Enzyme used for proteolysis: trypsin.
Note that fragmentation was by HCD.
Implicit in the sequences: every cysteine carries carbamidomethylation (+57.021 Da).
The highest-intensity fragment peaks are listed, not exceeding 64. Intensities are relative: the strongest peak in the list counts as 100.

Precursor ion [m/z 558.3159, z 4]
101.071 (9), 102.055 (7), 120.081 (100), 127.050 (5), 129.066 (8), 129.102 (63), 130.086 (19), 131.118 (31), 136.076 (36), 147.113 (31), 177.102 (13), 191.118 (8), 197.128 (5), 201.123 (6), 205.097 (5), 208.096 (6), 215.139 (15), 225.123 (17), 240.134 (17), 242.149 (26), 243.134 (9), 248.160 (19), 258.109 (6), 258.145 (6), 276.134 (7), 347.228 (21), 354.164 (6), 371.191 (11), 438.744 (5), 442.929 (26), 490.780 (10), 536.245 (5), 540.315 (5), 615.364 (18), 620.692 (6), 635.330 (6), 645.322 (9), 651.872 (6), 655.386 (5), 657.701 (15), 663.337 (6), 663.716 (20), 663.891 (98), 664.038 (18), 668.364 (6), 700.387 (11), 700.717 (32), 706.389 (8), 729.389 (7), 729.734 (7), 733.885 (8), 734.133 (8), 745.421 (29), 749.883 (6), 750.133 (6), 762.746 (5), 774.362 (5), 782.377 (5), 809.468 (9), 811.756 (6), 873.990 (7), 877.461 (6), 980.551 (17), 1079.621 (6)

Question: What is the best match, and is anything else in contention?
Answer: LQELEKYPGIQTRVLDVTK (prob. 0.99)

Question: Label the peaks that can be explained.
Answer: 101.071: Imm-Q, 102.055: Imm-E, 129.102: y1-H2O, 130.086: y1-NH3, 136.076: Imm-Y, 147.113: y1, 201.123: int VT, 215.139: int EL-CO, 225.123: b2-NH3, 240.134: int EK-H2O, 242.149: b2, 243.134: int EL, 248.160: y2, 258.109: int QE, 258.145: int EK, 347.228: y3, 354.164: b3-NH3, 371.191: b3, 442.929: y12^3, 615.364: y11^2, 620.692: y16^3, 663.891: y12^2, 706.389: y18^3, 745.421: y13^2, 809.468: y14^2, 873.990: y15^2

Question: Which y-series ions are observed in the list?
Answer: y1, y2, y3, y11, y12, y13, y14, y15, y16 and y18.

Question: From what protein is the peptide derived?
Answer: Dehydrogenase/reductase SDR family member 6 (BDH2, Q9BUT1), residues 43 to 61.